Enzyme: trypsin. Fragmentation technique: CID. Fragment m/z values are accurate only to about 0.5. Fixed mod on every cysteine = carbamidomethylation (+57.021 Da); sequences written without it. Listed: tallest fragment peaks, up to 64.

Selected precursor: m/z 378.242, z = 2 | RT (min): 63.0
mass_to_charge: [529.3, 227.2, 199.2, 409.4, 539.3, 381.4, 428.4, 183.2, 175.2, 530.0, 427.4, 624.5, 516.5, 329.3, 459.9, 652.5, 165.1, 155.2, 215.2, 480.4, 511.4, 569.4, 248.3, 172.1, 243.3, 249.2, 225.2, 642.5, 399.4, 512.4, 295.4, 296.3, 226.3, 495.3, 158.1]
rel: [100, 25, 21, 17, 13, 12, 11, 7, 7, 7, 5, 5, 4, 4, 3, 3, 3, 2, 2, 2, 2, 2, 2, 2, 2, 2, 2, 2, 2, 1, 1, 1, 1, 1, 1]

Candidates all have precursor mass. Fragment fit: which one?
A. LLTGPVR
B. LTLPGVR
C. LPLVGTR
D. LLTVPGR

Best fit: D

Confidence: 0.98
Fragment annotation: y5 529.3 | b2 227.2 | a2 199.2 | b4-H2O 409.4 | y4 428.4 | y1 175.2 | b4 427.4 | y6-H2O 624.5 | y3 329.3 | y2-NH3 215.2 | y5-H2O 511.4